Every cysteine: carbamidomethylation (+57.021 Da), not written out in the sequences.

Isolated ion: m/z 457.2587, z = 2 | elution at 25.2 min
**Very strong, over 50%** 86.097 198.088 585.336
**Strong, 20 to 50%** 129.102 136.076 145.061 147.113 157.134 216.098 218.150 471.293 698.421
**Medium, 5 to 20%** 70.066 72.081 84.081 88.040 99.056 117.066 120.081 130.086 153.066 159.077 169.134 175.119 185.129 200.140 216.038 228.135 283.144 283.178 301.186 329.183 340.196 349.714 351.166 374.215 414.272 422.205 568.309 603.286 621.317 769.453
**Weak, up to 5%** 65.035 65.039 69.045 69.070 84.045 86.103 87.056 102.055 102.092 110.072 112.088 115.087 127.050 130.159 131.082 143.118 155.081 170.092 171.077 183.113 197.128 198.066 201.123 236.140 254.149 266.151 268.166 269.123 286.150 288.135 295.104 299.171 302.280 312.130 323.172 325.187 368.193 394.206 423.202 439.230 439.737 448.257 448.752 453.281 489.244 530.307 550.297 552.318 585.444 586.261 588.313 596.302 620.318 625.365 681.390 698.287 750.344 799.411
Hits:
  GSAINGPVAK, confident
PTMs: none
Chemical formula: C39H68N12O13
Calculated mass: 912.5029 Da
Error: -0.0 ppm
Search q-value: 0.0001
From protein: 60S ribosomal protein L23 (Esi_0174_0048, D8LGN4)
Location: 114-123
Organism: Ectocarpus siliculosus
Stretches of unproven order: G1-S2, P7-V8
Assigned peaks: 70.066 is imm(P), 72.081 is imm(V), 84.081 is imm(K-NH3), 86.097 is imm(L/I), 87.056 is imm(N), 117.066 is a2+, 127.050 is b2-H2O+, 129.102 is y1-H2O+, 130.086 is y1-NH3+, 131.082 is internal-SA-CO, 145.061 is b2+, 147.113 is y1+, 155.081 is internal-GP, 157.134 is internal-AI-CO, 159.077 is internal-SA, 169.134 is internal-PV-CO, 185.129 is internal-AI, 197.128 is internal-PV, 198.088 is b3-H2O+, 200.140 is y2-H2O+, 201.123 is y2-NH3+, 216.098 is b3+, 218.150 is y2+, 228.135 is internal-IN, 254.149 is internal-GPV, 268.166 is internal-PVA, 269.123 is internal-NGP, 299.171 is internal-AIN, 301.186 is a4+, 325.187 is internal-GPVA, 329.183 is b4+, 349.714 is y7++, 368.193 is internal-NGPV, 414.272 is y4+, 448.257 is precursor-H2O++, 471.293 is y5+, 568.309 is y6-NH3+, 585.336 is y6+, 681.390 is y7-NH3+, 698.421 is y7+, 769.453 is y8+

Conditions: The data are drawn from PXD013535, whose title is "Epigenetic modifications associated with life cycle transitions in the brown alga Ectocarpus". The sample comes from Ectocarpus siliculosus. The sample: strain: Ec32; material: histones from isolated nuclei; extract: acid-extracted histones, SDS-PAGE gel band, protease digest. Protein digestion was performed with trypsin. Fragmentation: HCD; instrument: Q Exactive HF-X.